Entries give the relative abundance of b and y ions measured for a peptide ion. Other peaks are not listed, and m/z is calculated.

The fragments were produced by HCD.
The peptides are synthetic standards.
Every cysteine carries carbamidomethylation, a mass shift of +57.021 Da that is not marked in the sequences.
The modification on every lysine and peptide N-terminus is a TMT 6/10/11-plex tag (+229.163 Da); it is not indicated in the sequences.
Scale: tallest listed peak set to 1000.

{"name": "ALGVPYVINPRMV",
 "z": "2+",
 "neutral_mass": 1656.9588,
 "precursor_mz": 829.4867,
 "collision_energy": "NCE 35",
 "mz_array": [301.207, 414.291, 471.313, 502.281, 544.800, 570.381, 616.324, 705.427, 729.408, 830.497, 929.566, 1042.650, 1088.592, 1156.693, 1187.661, 1244.682, 1357.766],
 "intensity_array": [510, 280, 820, 180, 60, 950, 60, 140, 90, 190, 110, 80, 1000, 80, 90, 270, 210],
 "ion": ["b1", "b2", "b3", "y4", "y9++", "b4", "y5", "b11++", "y6", "b6", "b7", "b8", "y9", "b9", "y10", "y11", "y12"]}

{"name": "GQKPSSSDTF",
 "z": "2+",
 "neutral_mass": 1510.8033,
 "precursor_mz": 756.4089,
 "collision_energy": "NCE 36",
 "mz_array": [166.086, 267.134, 287.192, 415.250, 478.800, 522.316, 565.832, 623.346, 673.869, 740.310, 772.508, 1097.568, 1225.626, 1245.684],
 "intensity_array": [30, 30, 50, 90, 70, 80, 60, 1000, 120, 70, 80, 30, 10, 20],
 "ion": ["y1", "y2", "b1", "b2", "b5++", "b6++", "b7++", "b8++", "b9++", "y7", "b3", "y8", "y9", "b8"]}

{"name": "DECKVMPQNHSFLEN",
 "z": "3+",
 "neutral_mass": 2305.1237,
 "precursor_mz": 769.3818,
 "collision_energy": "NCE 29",
 "mz_array": [133.061, 262.103, 345.197, 375.187, 474.240, 496.268, 522.256, 545.802, 609.288, 611.322, 659.849, 723.878, 746.347, 780.899, 849.429, 892.945, 966.479, 991.528, 1023.021, 1085.501, 1087.542, 1090.597, 1221.637, 1560.792],
 "intensity_array": [50, 50, 100, 30, 40, 120, 20, 340, 10, 1000, 40, 380, 30, 810, 120, 60, 20, 10, 10, 30, 10, 20, 50, 10],
 "ion": ["y1", "y2", "b1", "y3", "b2", "b4++", "y4", "b5++", "y5", "b6++", "b7++", "b8++", "y6", "b9++", "b10++", "b11++", "b12++", "b4", "b13++", "y9", "b14++", "b5", "b6", "b9"]}

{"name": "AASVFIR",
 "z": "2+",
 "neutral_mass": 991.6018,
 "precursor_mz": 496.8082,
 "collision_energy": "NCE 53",
 "mz_array": [175.119, 288.203, 301.207, 372.244, 435.271, 459.276, 534.340, 558.345, 621.372, 692.409],
 "intensity_array": [850, 70, 390, 550, 40, 1000, 10, 130, 10, 10],
 "ion": ["y1", "y2", "b1", "b2", "y3", "b3", "y4", "b4", "y5", "y6"]}